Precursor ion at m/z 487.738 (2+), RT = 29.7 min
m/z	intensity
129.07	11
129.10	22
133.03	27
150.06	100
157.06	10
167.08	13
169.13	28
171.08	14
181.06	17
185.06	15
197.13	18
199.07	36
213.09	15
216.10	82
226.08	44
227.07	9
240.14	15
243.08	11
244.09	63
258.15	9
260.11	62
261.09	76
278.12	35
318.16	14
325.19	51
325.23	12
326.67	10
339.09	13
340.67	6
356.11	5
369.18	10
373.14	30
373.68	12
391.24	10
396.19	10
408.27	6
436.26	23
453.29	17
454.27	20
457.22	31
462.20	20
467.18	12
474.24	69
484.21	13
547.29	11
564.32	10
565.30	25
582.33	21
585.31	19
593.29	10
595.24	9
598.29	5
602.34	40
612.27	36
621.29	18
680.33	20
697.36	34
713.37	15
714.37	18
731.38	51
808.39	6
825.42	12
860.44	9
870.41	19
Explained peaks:
- 150.06: y1 +M
- 278.12: y2 +Q
- 474.24: y4 +PV
- 602.34: y5 +K
- 731.38: y6 +E
- 244.09: b2 +NE
- 373.14: b3 +E
- 598.29: b5 +KP
- 697.36: b6 +V
- 825.42: b7 +Q
- 260.11: y2-H2O
- 261.09: y2-NH3
- 457.22: y4-NH3
- 585.31: y5-NH3
- 713.37: y6-H2O
- 226.08: b2-H2O
- 227.07: b2-NH3
- 356.11: b3-NH3
- 484.21: b4-NH3
- 680.33: b6-NH3
- 340.67: b6-NH3(2+)
- 808.39: b7-NH3
- 216.10: a2
- 169.13: int PV-CO
- 197.13: int PV
- 240.14: int EK-H2O
- 258.15: int EK
- 325.19: int PVQ
- 325.23: int KPV
- 453.29: int KPVQ
- 454.27: int EKPV
Best hit: NEEKPVQM, probability 0.99
Mods: none; Elemental formula: C40H67N11O15S; Bond coverage: 6 of 7; Source protein: Serpin B6 (SERPINB6, P35237); Position in protein: 192-199; Species: Homo sapiens; Measured neutral mass: 973.461 Da; Residues whose order the peaks leave open: N1-E2

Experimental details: Sample source (organism): Homo sapiens. Precursor fragmentation: HCD.